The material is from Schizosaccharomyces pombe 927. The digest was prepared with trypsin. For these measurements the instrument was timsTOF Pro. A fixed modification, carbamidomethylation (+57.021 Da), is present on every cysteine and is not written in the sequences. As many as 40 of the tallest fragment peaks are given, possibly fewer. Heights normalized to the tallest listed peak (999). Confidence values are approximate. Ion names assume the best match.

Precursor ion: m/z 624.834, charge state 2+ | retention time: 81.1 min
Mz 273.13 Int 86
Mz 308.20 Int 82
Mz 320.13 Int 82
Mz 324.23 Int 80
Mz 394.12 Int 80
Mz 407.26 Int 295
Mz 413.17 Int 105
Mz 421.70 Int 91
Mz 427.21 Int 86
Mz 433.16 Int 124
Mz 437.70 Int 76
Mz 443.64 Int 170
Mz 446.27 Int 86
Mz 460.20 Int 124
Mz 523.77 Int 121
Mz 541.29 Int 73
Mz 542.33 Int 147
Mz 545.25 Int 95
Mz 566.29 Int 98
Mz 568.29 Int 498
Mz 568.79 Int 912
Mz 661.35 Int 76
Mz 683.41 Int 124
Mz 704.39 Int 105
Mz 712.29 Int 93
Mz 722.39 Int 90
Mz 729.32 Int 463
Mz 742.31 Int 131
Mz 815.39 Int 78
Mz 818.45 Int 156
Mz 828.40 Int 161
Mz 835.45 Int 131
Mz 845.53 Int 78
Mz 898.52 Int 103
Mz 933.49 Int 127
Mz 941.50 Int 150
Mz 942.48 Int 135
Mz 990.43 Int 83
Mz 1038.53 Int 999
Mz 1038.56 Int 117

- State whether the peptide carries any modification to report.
  No, there is none to report.

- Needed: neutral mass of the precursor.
  The neutral mass is 1247.653 Da, from (m/z − 1.00728) × 2.

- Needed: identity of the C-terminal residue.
  Arginine, symbol R.

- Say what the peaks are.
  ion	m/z
y5	729.32
y6 +V	828.40
y8 +PI	1038.53
y9++ +P	568.29
b3 +LPP	308.20
b6 +IVY	683.41
y5-NH3	712.29
b8-H2O	941.50
int. PPIV	407.26

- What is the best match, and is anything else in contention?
  LPPIVYEFDR
Est. probability: 99%

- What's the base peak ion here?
  Identity of m/z 1038.53: y8 - the last 8 residues (PIVYEFDR), charge 1+.

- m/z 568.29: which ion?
  The ion at m/z 568.29 is y9++, corresponding to the last 9 residues (PPIVYEFDR), charge 2+.

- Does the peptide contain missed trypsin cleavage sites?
  Missed cleavages: none.

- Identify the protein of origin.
  Putative Rho GTPase-activating protein C1565.02c (SPAC1565.02c, Q9P3B1), residues 142 to 151.